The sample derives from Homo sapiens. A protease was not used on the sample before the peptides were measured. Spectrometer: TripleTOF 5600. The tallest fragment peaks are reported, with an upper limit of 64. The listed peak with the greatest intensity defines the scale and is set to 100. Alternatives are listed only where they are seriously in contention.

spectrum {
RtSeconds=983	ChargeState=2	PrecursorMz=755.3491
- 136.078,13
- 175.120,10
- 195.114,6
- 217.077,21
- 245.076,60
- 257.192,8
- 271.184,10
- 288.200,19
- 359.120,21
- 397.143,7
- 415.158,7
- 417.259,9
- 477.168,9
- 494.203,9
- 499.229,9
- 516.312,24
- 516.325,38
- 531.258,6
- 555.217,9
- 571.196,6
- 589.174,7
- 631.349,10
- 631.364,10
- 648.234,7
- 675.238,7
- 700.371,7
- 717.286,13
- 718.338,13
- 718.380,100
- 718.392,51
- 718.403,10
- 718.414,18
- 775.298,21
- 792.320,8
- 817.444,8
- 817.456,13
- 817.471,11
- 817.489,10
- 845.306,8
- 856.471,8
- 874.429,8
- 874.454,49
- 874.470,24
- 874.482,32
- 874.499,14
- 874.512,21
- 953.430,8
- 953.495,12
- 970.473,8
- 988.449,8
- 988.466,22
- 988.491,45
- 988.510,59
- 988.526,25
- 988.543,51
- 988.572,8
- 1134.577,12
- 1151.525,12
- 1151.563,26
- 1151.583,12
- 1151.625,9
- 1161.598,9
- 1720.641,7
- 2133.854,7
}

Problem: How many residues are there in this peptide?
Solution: Number of residues: 13.

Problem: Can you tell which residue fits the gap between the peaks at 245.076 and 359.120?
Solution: Subtraction gives 114.044, which matches the residue mass of asparagine (N) (114.043).

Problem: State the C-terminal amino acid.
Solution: Arginine, R.

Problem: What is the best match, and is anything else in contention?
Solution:
  DENYNGVSDVELR, probability 99%

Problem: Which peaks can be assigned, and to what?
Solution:
136.08 → imm(Y)
175.12 → y1
217.08 → a2
245.08 → b2
271.18 → y2-NH3
288.20 → y2
359.12 → b3
417.26 → y3
516.31 → y4
631.35 → y5
675.24 → b6-H2O
700.37 → y6-H2O
718.38 → y6
775.30 → b7-NH3
792.32 → b7
817.44 → y7
856.47 → y8-H2O
874.47 → y8
970.47 → y9-H2O
988.51 → y9
1134.58 → y10-NH3
1151.56 → y10